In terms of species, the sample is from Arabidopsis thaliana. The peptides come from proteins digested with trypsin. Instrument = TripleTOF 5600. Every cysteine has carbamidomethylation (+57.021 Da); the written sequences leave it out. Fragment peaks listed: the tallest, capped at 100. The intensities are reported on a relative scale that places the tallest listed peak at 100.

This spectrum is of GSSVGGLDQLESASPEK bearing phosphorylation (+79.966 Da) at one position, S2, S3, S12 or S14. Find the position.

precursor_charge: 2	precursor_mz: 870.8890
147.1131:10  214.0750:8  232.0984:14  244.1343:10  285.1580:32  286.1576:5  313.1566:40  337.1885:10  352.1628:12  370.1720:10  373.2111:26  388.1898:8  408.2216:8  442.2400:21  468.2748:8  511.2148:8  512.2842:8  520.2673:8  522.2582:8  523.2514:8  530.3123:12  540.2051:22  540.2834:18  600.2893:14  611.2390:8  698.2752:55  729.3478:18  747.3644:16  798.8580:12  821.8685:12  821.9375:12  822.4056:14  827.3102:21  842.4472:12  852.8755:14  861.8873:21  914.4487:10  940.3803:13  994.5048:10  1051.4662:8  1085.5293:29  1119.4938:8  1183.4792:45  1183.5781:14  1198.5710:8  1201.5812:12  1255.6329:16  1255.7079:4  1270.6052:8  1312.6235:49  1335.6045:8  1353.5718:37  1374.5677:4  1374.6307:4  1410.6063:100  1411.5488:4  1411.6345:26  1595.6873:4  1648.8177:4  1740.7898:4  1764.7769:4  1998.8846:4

The peptide is GSSVGGLDQLESAS(ph)PEK; the site is S14. Ion evidence (y4+ at 540.2051, y5+ at 611.2390 and b13+ at 1201.5812) fits S14, not S12. Putting the modification on S14 matches y6+ at 698.2752, y10+ at 1183.4792 and y13+ at 1410.6063; putting it on S3 does not. Evidence: y6+ at 698.2752, y10+ at 1183.4792 and y13+ at 1410.6063. Fits S14. Does not fit S2.

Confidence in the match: 0.99
Peak labels: 147.1131 = y1+ | 313.1566 = b4-H2O+ | 370.1720 = b5-H2O+ | 373.2111 = y3+ | 388.1898 = b5+ | 540.2051 = y4+ | 540.2834 = b7-H2O+ | 600.2893 = y6-H3PO4+ | 611.2390 = y5+ | 698.2752 = y6+ | 729.3478 = y7-H3PO4+ | 798.8580 = y15++ | 827.3102 = y7+ | 861.8873 = p-H2O++ | 914.4487 = b10+ | 1085.5293 = y10-H3PO4+ | 1183.4792 = y10+ | 1183.5781 = b13-H2O+ | 1198.5710 = y11-H3PO4+ | 1201.5812 = b13+ | 1255.6329 = y12-H3PO4+ | 1270.6052 = b14-H3PO4+ | 1312.6235 = y13-H3PO4+ | 1335.6045 = y12-H2O+ | 1353.5718 = y12+ | 1410.6063 = y13+